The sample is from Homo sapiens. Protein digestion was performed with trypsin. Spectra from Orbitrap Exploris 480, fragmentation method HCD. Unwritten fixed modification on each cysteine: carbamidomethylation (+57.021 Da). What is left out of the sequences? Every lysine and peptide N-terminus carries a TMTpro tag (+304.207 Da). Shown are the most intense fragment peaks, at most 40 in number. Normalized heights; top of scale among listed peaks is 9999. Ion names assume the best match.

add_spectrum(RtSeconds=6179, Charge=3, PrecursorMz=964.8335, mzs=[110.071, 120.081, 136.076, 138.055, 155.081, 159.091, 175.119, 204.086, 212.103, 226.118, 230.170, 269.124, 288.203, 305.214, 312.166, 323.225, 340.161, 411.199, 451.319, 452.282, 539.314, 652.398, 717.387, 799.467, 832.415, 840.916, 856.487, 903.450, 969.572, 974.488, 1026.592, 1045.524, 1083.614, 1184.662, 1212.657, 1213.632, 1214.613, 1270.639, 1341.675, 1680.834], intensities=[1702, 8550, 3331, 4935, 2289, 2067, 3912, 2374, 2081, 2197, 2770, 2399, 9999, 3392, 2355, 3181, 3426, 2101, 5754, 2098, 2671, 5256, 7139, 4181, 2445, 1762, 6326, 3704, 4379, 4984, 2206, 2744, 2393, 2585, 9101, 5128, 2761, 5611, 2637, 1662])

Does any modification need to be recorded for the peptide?
No, nothing to report.

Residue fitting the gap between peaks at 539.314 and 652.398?
The gap comes to 113.084. The residue that fits is leucine or isoleucine (L/I), residue mass 113.084.

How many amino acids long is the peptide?
The peptide has 29 residues.

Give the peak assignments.
175.119 (y_1 +R), 288.203 (y_2 +L), 717.387 (y_7), 832.415 (y_8 +D), 903.450 (y_9 +A), 974.488 (y_10 +A), 1045.524 (y_11 +A), 1270.639 (y_14 +GPA), 1341.675 (y_15 +A), 1680.834 (y_20), 840.916 (y_20²⁺), 452.282 (b_1 +F), 539.314 (b_2 +S), 652.398 (b_3 +L), 799.467 (b_4 +F), 856.487 (b_5 +G), 969.572 (b_6 +L), 1026.592 (b_7 +G), 1083.614 (b_8 +G), 1212.657 (b_9 +E), 1184.662 (a_9), 155.081 (PG internal), 212.103 (PGG internal), 226.118 (AGP internal), 269.124 (PGGG internal), 340.161 (PGGGA internal), 411.199 (PGGGAA internal), 120.081 (imm F), 305.214 (intact tag)

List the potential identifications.
1. FSLFGLGGEPGGGAAGPAAAADGGTVDLR (confidence 99%)

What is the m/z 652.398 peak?
The peak at m/z 652.398 belongs to b_3, i.e. the first 3 residues (FSL), charge 1+.

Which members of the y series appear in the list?
y1, y2, y7, y8, y9, y10, y11, y14, y15 and y20.